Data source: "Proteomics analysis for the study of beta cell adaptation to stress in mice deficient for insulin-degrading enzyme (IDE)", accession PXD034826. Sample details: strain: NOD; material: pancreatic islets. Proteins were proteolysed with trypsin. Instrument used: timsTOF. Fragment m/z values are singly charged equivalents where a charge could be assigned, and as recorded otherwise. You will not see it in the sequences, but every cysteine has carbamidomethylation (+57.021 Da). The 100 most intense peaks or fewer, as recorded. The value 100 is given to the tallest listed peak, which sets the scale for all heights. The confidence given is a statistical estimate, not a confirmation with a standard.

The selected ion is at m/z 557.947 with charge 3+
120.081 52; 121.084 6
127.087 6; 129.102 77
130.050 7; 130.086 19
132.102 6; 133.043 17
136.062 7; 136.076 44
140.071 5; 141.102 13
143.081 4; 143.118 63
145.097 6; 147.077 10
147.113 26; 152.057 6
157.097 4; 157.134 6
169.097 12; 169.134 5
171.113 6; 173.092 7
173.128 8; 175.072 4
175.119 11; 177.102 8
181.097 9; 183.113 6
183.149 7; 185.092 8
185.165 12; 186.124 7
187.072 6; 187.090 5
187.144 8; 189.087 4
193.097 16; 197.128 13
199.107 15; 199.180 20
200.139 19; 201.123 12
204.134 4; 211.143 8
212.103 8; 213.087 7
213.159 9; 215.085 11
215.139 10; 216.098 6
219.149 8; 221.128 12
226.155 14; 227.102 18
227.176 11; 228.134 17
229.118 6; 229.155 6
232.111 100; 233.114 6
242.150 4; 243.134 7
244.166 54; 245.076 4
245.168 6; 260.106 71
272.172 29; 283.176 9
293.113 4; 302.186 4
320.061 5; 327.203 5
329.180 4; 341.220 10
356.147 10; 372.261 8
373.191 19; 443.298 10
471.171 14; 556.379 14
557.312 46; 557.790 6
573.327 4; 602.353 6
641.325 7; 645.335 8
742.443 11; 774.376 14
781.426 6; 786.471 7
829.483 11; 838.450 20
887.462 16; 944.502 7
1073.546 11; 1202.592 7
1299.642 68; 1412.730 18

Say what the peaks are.
147.113: y_1 +K
244.166: y_2 +P
372.261: y_3 +K
443.298: y_4 +A
742.443: y_7 +GEL
829.483: y_8 +S
944.502: y_9 +D
1073.546: y_10 +E
1202.592: y_11 +E
1299.642: y_12 +P
1412.730: y_13 +L
260.106: b_2 +CV
373.191: b_3 +L
129.102: y_1-H2O
130.086: y_1-NH3
226.155: y_2-H2O
641.325: y_12-H2O^2
133.043: a_1
232.111: a_2
356.147: int PEE
471.171: int PEED
233.114: a_2+i
245.168: y_2+i

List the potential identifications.
CVLPEEDSGELAKPK
P(correct): 0.99
Not ruled out: nothing close

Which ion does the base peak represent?
At m/z 232.111 the ion is a_2, which denotes the first 2 residues (CV), charge 1+, minus CO.